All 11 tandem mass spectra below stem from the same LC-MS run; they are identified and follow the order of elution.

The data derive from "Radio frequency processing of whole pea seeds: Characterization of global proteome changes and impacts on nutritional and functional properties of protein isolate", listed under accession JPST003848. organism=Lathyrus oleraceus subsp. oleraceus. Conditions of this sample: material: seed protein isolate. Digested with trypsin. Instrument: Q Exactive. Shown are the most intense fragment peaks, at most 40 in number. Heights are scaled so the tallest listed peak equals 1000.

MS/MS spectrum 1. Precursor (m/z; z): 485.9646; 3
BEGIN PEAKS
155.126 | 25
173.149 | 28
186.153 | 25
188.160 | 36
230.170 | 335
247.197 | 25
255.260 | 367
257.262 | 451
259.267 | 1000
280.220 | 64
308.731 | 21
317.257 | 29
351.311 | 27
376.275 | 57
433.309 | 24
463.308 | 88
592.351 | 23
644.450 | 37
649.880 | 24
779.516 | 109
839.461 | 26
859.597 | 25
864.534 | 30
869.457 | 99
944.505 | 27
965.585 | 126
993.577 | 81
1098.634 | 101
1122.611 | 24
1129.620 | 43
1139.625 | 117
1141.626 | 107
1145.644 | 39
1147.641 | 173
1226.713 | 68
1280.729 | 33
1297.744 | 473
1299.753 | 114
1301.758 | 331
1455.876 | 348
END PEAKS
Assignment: (+229.16)-K(+229.16)GYGESK(+229.16) (90%)
Modified residues: a TMT 6/10/11-plex tag on the N-terminus, a TMT 6/10/11-plex tag on K1 and a TMT 6/10/11-plex tag on K7
Precursor neutral mass: 1454.872 Da
Fragment matches: intact tag = 230.170 | y1 = 376.275 | y2 = 463.308 | y3 = 592.351 | b2 = 644.450 | a3 = 779.516 | b4 = 864.534 | y6 = 869.457 | a5 = 965.585 | b5 = 993.577 | p = 1455.876

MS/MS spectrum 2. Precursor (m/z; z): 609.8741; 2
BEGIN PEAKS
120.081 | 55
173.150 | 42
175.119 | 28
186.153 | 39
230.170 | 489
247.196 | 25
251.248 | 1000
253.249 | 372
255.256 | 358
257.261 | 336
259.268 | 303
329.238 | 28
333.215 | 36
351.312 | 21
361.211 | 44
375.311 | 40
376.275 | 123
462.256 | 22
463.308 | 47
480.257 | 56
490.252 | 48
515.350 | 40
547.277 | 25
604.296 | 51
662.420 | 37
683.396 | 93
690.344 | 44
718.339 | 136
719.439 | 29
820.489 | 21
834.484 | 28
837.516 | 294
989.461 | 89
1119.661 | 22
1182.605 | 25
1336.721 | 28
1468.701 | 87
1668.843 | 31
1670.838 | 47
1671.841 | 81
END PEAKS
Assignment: (+229.16)-VVGVGDSK(+229.16) (85%)
Modified residues: a TMT 6/10/11-plex tag on the N-terminus and a TMT 6/10/11-plex tag on K8
Precursor neutral mass: 1217.734 Da
Fragment matches: intact tag = 230.170 | b1 = 329.238 | y1 = 376.275 | y2 = 463.308

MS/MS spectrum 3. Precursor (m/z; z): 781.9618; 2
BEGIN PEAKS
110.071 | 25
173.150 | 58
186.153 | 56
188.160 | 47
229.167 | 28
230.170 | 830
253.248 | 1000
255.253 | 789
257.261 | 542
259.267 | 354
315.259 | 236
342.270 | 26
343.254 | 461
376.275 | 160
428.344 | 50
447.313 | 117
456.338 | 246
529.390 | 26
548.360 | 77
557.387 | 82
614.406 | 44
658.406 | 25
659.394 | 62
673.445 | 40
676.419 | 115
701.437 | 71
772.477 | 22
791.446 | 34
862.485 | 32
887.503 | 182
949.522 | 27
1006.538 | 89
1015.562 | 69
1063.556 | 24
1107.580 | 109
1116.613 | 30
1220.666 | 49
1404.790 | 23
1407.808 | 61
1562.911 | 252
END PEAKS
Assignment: (+229.16)-LITGSADQTAK(+229.16) (99%)
Modified residues: a TMT 6/10/11-plex tag on the N-terminus and a TMT 6/10/11-plex tag on K11
Precursor neutral mass: 1561.909 Da
Fragment matches: intact tag = 230.170 | a1 = 315.259 | b1 = 343.254 | y1 = 376.275 | a2 = 428.344 | y2 = 447.313 | b2 = 456.338 | a3 = 529.390 | y3 = 548.360 | b3 = 557.387 | b4 = 614.406 | y4-H2O = 658.406 | y4-NH3 = 659.394 | a5 = 673.445 | y4 = 676.419 | b5 = 701.437 | b6 = 772.477 | y5 = 791.446 | y6 = 862.485 | b7 = 887.503 | y7 = 949.522 | y8 = 1006.538 | b8 = 1015.562 | y9 = 1107.580 | b9 = 1116.613 | y10 = 1220.666 | p = 1562.911

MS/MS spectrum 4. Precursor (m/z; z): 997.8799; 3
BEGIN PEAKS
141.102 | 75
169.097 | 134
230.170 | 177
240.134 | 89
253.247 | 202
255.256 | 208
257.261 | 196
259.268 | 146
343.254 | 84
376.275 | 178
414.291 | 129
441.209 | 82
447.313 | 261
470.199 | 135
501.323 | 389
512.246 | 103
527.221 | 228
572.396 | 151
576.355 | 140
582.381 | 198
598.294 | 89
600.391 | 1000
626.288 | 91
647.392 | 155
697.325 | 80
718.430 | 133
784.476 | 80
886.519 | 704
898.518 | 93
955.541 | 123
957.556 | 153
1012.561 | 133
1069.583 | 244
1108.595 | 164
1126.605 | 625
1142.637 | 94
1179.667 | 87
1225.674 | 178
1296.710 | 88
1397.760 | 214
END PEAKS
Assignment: (+229.16)-LASVPSGGGGGGVAVGAAPASGGAAPAAAEAK(+229.16) (99%)
Modified residues: a TMT 6/10/11-plex tag on the N-terminus and a TMT 6/10/11-plex tag on K32
Precursor neutral mass: 2990.618 Da
Fragment matches: int(AP-CO) = 141.102 | int(AP) = 169.097 | intact tag = 230.170 | int(AAP) = 240.134 | b1 = 343.254 | y1 = 376.275 | b2 = 414.291 | int(PASGGA) = 441.209 | y2 = 447.313 | b3 = 501.323 | a4 = 572.396 | y3 = 576.355 | b4-H2O = 582.381 | b4 = 600.391 | y4 = 647.392 | y5 = 718.430 | b6 = 784.476 | y7 = 886.519 | b8 = 898.518 | b9 = 955.541 | y8 = 957.556 | b10 = 1012.561 | b11 = 1069.583 | b12-H2O = 1108.595 | b12 = 1126.605 | y11 = 1142.637 | b13 = 1225.674 | b14 = 1296.710 | y14 = 1397.760

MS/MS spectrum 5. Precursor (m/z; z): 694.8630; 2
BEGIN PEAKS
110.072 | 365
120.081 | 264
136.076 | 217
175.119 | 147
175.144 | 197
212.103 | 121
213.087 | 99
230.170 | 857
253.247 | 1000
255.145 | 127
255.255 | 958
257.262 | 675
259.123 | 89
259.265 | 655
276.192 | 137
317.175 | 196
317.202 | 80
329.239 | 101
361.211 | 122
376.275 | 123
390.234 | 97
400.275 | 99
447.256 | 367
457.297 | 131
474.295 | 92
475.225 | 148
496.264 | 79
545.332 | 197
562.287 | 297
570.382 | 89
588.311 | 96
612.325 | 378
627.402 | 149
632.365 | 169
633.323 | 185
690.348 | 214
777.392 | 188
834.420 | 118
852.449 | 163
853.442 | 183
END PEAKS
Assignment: (+229.16)-VAFDDGPWPR (90%)
Modified residues: a TMT 6/10/11-plex tag on the N-terminus
Precursor neutral mass: 1387.711 Da
Fragment matches: imm(F) = 120.081 | y1 = 175.119 | intact tag = 230.170 | y2-NH3 = 255.145 | b1 = 329.239 | b2 = 400.275 | y5 = 612.325 | b5 = 777.392 | b6 = 834.420

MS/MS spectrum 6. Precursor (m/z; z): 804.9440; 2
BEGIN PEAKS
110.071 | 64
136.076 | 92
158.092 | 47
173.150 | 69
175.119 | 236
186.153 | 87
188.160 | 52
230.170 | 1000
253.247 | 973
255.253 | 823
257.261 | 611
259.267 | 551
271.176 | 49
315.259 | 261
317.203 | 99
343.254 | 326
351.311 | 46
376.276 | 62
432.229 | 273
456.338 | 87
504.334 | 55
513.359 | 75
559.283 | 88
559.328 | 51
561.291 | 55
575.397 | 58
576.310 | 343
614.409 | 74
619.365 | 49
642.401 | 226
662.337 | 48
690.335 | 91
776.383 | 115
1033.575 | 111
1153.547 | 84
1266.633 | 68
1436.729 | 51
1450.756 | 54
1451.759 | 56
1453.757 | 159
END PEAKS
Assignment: (+229.16)-LLGEYLDNSSIR (99%)
Modified residues: a TMT 6/10/11-plex tag on the N-terminus
Precursor neutral mass: 1607.873 Da
Fragment matches: imm(Y) = 136.076 | y1-NH3 = 158.092 | y1 = 175.119 | intact tag = 230.170 | y2-NH3 = 271.176 | a1 = 315.259 | b1 = 343.254 | b2 = 456.338 | b3 = 513.359 | y5-NH3 = 559.283 | y5 = 576.310 | a4 = 614.409 | b4 = 642.401 | b7 = 1033.575 | y10 = 1153.547 | y11 = 1266.633

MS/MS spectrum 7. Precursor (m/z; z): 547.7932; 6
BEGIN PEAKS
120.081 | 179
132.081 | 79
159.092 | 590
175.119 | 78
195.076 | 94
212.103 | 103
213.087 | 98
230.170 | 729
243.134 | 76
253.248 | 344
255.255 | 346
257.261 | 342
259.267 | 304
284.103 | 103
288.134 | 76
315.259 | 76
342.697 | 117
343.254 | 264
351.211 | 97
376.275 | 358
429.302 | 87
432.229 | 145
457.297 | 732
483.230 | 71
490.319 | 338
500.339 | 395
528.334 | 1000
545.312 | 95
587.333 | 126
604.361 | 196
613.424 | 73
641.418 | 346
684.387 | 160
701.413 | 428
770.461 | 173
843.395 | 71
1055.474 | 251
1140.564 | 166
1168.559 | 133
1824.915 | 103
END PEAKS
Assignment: (+229.16)-LNALEPDNRIESEGGLIETWNPNNK(+229.16) (90%)
Modified residues: a TMT 6/10/11-plex tag on the N-terminus and a TMT 6/10/11-plex tag on K25
Precursor neutral mass: 3280.716 Da
Fragment matches: imm(W) = 159.092 | int(NP) = 212.103 | int(PD) = 213.087 | intact tag = 230.170 | int(LE) = 243.134 | int(TW) = 288.134 | a1 = 315.259 | y4-NH3 2+ = 342.697 | b1 = 343.254 | y4 2+ = 351.211 | y1 = 376.275 | a2 = 429.302 | b2 = 457.297 | int(PDNR) = 483.230 | y2 = 490.319 | a3 = 500.339 | b3 = 528.334 | y3-NH3 = 587.333 | y3 = 604.361 | a4 = 613.424 | b4 = 641.418 | y4-NH3 = 684.387 | y4 = 701.413 | b5 = 770.461 | b15 = 1824.915

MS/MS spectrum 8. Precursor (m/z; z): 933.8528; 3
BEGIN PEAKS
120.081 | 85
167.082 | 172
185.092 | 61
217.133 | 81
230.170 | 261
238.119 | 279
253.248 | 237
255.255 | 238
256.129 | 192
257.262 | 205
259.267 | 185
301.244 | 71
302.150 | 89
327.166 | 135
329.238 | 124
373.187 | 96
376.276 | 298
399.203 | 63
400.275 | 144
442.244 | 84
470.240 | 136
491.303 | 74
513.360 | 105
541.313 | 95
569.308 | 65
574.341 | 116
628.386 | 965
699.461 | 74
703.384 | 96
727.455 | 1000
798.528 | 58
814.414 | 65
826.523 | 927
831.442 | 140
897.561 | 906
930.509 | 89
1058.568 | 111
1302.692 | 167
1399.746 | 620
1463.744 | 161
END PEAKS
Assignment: (+229.16)-VALDVVAPSAALPPFGAVQEM(+15.99)DK(+229.16) (90%)
Modified residues: a TMT 6/10/11-plex tag on the N-terminus, oxidation on M21 and a TMT 6/10/11-plex tag on K23
Precursor neutral mass: 2798.537 Da
Fragment matches: imm(F) = 120.081 | int(PS-H2O) = 167.082 | int(PS) = 185.092 | intact tag = 230.170 | int(APS-H2O) = 238.119 | int(APS) = 256.129 | a1 = 301.244 | int(PFG) = 302.150 | int(APSA) = 327.166 | b1 = 329.238 | int(PFGA) = 373.187 | y1 = 376.276 | int(PPFG) = 399.203 | b2 = 400.275 | int(PPFGA) = 470.240 | y2 = 491.303 | b3 = 513.360 | int(PPFGAV) = 569.308 | y3-CH4SO = 574.341 | b4 = 628.386 | a5 = 699.461 | y4-CH4SO = 703.384 | b5 = 727.455 | a6 = 798.528 | b6 = 826.523 | y5-CH4SO = 831.442 | b7 = 897.561 | y6-CH4SO = 930.509 | y8-CH4SO = 1058.568 | y10-CH4SO = 1302.692 | y11-CH4SO = 1399.746 | y11 = 1463.744

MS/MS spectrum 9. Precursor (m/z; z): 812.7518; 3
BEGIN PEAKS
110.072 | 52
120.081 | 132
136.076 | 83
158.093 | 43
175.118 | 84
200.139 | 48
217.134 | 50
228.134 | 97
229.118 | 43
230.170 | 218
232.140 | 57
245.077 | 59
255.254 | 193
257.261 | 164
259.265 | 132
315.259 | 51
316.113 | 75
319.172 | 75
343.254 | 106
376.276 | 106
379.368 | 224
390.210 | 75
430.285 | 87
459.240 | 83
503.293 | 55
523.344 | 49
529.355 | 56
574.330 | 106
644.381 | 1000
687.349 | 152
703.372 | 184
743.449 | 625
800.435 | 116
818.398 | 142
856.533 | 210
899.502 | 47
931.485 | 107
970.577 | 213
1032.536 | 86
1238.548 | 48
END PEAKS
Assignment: [+229.1629]-ISVDVLNLDGC[+45.9877]TIDEALASGR (90%)
Precursor neutral mass: 2435.234 Da
Fragment matches: y1-NH3 = 158.093 | y1 = 175.118 | int(LN-CO) = 200.139 | int(LN) = 228.134 | int(LD) = 229.118 | intact tag = 230.170 | y2 = 232.140 | int(DE) = 245.077 | a1 = 315.259 | int(DEA) = 316.113 | y3 = 319.172 | b1 = 343.254 | y4 = 390.210 | b2 = 430.285 | y5 = 503.293 | b3 = 529.355 | y6 = 574.330 | b4 = 644.381 | y7 = 703.372 | b5 = 743.449 | y8 = 818.398 | b6 = 856.533 | y9 = 931.485 | b7 = 970.577 | y10 = 1032.536 | y12 = 1238.548

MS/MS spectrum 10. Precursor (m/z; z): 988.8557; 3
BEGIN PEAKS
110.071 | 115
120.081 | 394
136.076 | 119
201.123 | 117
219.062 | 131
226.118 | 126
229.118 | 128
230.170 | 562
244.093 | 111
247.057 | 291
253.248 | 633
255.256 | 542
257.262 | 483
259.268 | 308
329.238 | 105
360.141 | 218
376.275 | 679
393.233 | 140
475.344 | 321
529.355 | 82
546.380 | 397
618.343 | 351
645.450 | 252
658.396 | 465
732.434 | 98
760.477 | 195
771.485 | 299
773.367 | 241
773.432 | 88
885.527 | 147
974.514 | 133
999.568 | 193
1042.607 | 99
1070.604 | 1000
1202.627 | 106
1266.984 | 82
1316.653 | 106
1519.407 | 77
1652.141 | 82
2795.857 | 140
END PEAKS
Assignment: [+229.1629]-VSLELGGNAPC[+45.9877]IVFDDADLDVAVK[+229.1629] (90%)
Precursor neutral mass: 2963.545 Da
Fragment matches: imm(F) = 120.081 | int(SL) = 201.123 | int(PC[+45.9877]-CO) = 219.062 | int(DL) = 229.118 | intact tag = 230.170 | int(PC[+45.9877]) = 247.057 | b1 = 329.238 | int(PC[+45.9877]I) = 360.141 | y1 = 376.275 | y2 = 475.344 | b3 = 529.355 | y3 = 546.380 | y4 = 645.450 | b4 = 658.396 | y5 = 760.477 | b5 = 771.485 | b7 = 885.527 | b8 = 999.568 | y8-NH3 = 1042.607 | b9 = 1070.604 | b11 = 1316.653

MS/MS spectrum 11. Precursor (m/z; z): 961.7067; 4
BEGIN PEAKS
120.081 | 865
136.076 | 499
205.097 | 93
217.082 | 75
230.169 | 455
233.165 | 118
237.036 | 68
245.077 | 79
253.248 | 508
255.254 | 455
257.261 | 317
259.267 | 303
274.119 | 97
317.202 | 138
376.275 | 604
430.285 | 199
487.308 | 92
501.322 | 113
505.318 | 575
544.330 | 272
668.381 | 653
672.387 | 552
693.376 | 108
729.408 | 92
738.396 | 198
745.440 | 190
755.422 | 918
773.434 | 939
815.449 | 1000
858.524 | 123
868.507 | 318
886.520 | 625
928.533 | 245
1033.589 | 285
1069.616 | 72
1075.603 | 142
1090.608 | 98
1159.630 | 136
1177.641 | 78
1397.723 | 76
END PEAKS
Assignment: [+229.1629]-SLNQTIFGSYGIDC[+45.9877]SFDTDNDEAFIFYEK[+229.1629] (90%)
Precursor neutral mass: 3842.798 Da
Fragment matches: imm(F) = 120.081 | imm(Y) = 136.076 | int(FG) = 205.097 | int(DT) = 217.082 | intact tag = 230.169 | int(C[+45.9877]S) = 237.036 | int(DE) = 245.077 | b1 = 317.202 | y1 = 376.275 | b2 = 430.285 | y2-H2O = 487.308 | y2 = 505.318 | b3 = 544.330 | y3 = 668.381 | b4 = 672.387 | a5 = 745.440 | b5-H2O = 755.422 | b5 = 773.434 | y4 = 815.449 | a6 = 858.524 | b6-H2O = 868.507 | b6 = 886.520 | y5 = 928.533 | b7 = 1033.589 | y6 = 1075.603 | b8 = 1090.608 | b9-H2O = 1159.630 | b9 = 1177.641 | b11 = 1397.723